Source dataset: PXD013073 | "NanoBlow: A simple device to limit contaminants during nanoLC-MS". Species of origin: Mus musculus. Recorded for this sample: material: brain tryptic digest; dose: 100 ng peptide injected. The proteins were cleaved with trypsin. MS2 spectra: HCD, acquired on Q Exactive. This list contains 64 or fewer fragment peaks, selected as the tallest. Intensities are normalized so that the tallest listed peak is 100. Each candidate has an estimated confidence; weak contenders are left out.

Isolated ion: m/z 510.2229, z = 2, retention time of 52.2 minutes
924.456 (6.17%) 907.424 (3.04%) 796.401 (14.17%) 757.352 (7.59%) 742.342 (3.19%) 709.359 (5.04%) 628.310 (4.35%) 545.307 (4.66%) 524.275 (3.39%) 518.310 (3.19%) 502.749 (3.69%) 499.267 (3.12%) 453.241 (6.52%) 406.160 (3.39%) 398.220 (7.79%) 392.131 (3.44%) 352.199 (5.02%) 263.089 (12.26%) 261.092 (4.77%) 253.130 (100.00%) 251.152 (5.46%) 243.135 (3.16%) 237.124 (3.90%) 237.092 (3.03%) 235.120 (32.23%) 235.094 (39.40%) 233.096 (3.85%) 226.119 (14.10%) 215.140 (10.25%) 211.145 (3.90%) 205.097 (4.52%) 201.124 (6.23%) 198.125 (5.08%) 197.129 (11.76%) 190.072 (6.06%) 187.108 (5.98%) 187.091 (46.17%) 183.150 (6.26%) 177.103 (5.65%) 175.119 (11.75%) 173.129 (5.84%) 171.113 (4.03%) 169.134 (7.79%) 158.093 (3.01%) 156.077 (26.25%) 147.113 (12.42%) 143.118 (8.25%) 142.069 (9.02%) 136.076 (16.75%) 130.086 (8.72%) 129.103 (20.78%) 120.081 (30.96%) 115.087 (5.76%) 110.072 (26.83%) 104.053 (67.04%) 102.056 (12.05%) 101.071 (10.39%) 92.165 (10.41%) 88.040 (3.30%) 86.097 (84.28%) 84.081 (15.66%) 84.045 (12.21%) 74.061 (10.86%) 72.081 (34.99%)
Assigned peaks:
y(1)	156.077
y(2)	253.130
y(3)	352.199
y(4)	499.267
y(5)	628.310
y(6)	757.352
b(2)	263.089
b(3)	392.131
y(2)-H2O	235.120
a(2)	235.094
int(VP-CO)	169.134
int(VP)	197.129
int(ME-CO)	233.096
int(ME)	261.092
int(EEF)	406.160
Imm-V	72.081
Imm-E-H2O	84.045
Imm-E	102.056
Imm-M	104.053
Imm-H	110.072
Imm-F	120.081
Possible sequences:
1) MMEEFVPH - 0.99
Mods: none
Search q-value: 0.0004
From protein: Nck-associated protein 1 (Nckap1, P28660)
Measured neutral mass: 1018.431 Da
Cleavage: one end was not made by the enzyme